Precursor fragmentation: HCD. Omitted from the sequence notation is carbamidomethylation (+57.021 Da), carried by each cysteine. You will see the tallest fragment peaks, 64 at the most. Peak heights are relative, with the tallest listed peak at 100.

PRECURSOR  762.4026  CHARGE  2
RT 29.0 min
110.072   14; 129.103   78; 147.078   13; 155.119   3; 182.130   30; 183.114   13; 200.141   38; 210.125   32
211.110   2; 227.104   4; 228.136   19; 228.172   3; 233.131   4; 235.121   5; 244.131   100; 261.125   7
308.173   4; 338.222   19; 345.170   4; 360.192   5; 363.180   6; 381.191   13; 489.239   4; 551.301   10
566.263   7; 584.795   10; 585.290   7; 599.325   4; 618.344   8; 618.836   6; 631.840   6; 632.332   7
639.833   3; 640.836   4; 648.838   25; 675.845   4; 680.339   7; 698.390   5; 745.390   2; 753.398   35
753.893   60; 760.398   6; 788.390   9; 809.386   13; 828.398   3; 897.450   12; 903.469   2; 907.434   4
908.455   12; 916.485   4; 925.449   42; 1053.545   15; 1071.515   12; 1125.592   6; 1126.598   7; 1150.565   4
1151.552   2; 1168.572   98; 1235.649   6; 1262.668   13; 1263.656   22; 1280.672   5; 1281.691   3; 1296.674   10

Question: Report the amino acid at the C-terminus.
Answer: Glutamine, written Q.

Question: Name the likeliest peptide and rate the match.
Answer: QVKPYVEEGLHPQ
Match probability: 0.99

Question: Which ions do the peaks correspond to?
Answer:
| m/z | ion |
|---|---|
| 110.072 | H immonium |
| 147.078 | y1 |
| 200.141 | a2 |
| 210.125 | b2-H2O |
| 211.110 | b2-NH3 |
| 227.104 | y2-NH3 |
| 228.136 | b2 |
| 228.172 | int(VK) |
| 233.131 | int(PY-CO) |
| 235.121 | int(HP) |
| 244.131 | y2 |
| 261.125 | int(PY) |
| 308.173 | int(GLH) |
| 338.222 | b3-H2O |
| 360.192 | int(PYV) |
| 363.180 | y3-H2O |
| 381.191 | y3 |
| 489.239 | int(PYVE) |
| 551.301 | y5 |
| 584.795 | y10^2 |
| 599.325 | b5-NH3 |
| 631.840 | b11-H2O^2 |
| 632.332 | b11-NH3^2 |
| 639.833 | y11-H2O^2 |
| 640.836 | b11^2 |
| 648.838 | y11^2 |
| 680.339 | y6 |
| 698.390 | b6-NH3 |
| 753.398 | prec-H2O^2 |
| 753.893 | prec-NH3^2 |
| 809.386 | y7 |
| 908.455 | y8 |
| 1071.515 | y9 |
| 1150.565 | y10-H2O |
| 1151.552 | y10-NH3 |
| 1168.572 | y10 |
| 1262.668 | b11-H2O |
| 1263.656 | b11-NH3 |
| 1280.672 | b11 |
| 1296.674 | y11 |